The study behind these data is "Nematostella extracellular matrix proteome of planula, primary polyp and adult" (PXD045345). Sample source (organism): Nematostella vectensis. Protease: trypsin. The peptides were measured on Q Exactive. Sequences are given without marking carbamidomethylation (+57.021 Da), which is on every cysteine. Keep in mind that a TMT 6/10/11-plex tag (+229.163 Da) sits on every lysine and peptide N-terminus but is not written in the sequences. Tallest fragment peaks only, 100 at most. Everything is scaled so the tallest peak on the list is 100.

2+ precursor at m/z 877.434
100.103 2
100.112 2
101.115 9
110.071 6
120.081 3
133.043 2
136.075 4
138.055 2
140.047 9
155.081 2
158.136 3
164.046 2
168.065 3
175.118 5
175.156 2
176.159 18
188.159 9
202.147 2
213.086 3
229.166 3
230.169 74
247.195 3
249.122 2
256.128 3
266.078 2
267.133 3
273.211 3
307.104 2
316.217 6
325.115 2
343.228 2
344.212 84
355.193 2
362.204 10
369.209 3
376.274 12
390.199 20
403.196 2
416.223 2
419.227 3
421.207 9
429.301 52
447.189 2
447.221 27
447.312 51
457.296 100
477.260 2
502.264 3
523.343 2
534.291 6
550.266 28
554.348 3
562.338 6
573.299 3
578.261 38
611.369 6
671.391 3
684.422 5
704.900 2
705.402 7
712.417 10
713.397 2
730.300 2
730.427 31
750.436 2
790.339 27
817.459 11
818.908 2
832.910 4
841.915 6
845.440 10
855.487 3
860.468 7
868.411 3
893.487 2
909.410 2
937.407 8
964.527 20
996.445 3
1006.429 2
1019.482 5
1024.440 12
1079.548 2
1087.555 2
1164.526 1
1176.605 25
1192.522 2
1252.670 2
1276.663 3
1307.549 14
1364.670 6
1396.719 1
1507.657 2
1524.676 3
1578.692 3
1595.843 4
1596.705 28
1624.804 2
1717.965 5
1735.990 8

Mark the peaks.
Imm-F (120.081), Imm-C(cam) (133.043), whole tag (230.169), internal-SPA (256.128), a1 (362.204), b1 (390.199), internal-FSPA (403.196), a2 (419.227), y2-H2O (429.301), internal-PDFS (447.189), b2 (447.221), y2 (447.312), a3 (550.266), y3 (562.338), b3 (578.261), y5-H2O (712.417), y5-NH3 (713.397), y5 (730.427), b5 (790.339), y6 (817.459), b11^2+ (832.910), a6 (909.410), b6 (937.407), y7 (964.527), a7 (996.445), b7-H2O (1006.429), b7 (1024.440), y8 (1079.548), a9 (1164.526), y9 (1176.605), b9 (1192.522), b10 (1307.549), y11 (1364.670)

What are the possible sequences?
CGMPDFSPADKA
Conf.: 99%
Also possible: none close